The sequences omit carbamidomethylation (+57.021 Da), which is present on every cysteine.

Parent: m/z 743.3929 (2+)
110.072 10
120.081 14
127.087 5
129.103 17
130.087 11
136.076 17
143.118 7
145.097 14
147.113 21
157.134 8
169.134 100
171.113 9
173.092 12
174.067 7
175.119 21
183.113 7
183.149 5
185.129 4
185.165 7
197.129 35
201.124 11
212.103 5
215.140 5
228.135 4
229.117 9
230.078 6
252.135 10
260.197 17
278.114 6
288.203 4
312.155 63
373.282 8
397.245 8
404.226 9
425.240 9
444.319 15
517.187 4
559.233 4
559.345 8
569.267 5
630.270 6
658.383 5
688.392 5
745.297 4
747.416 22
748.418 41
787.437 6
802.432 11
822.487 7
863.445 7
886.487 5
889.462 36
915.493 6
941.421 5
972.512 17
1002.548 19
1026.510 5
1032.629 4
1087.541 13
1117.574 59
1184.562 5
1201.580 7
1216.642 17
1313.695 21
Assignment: ATPVDLSNEDALLK
Est. probability: 99%
Formula: C64H108N16O24 | Precursor error: -0.7 ppm | Bonds covered: 12 of 13 | Species: Spodoptera frugiperda | Specificity: one end was not made by the enzyme | Order not shown by the fragments: A1-T2
Peak annotations: 147.113 -> y1; 260.197 -> y2; 373.282 -> y3; 444.319 -> y4; 559.345 -> y5; 688.392 -> y6; 802.432 -> y7; 889.462 -> y8; 1002.548 -> y9; 1117.574 -> y10; 1216.642 -> y11; 1313.695 -> y12; 173.092 -> b2; 129.103 -> y1-H2O; 130.087 -> y1-NH3; 252.135 -> b3-H2O; 145.097 -> a2; 312.155 -> int(PVD); 425.240 -> int(PVDL)

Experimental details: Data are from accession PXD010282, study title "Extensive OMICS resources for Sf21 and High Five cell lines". Organisms in this study: Spodoptera frugiperda and Trichoplusia ni. Recorded for this sample: strain: Sf21; material: cells; extract: tryptic peptides, high pH reversed-phase prefractionated; method: MaxQuant Andromeda peak list, HCD FTMS. Protein digestion was performed with trypsin. Fragment m/z values are singly charged equivalents where a charge could be assigned, and as recorded otherwise.